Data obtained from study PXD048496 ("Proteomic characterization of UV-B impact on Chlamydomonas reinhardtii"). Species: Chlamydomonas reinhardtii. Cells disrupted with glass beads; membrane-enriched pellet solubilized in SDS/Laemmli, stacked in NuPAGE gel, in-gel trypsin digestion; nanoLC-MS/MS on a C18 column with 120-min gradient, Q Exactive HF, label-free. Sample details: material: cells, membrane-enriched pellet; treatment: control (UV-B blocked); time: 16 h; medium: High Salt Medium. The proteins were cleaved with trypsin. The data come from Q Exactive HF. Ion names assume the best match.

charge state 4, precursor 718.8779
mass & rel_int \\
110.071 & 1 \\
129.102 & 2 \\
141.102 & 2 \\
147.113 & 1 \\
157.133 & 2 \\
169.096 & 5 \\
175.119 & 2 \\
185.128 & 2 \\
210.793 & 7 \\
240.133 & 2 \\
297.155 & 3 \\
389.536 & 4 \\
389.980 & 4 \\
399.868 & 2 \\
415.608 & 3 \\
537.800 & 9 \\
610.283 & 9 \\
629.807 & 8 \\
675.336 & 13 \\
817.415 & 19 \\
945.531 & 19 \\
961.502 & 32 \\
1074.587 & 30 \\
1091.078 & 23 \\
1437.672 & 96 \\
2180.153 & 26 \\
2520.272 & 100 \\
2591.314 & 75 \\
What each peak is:
mz,ion
129.102,y1-H2O
141.102,internal PA-CO
147.113,y1
157.133,a2
169.096,internal PA
185.128,b2
240.133,internal PAA
297.155,internal PAAG
537.800,y9++
675.336,y5
961.502,y8
1074.587,y9
1091.078,b23-NH3++
2180.153,y20
2520.272,y24
2591.314,y25
Putative IDs: {"ALPAAGPDGVRPPSPNDSVIASKENERK": "fairly high"}
Modifications: none
Calculated mass: 2871.4839 Da
Matched intensity: 65%
Bonds covered: 8 of 27
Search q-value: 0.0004
Protein: Uncharacterized protein (CHLRE_12g519300v5, A8J635)
Protein positions: 122-149
Observed mass: 2871.482 Da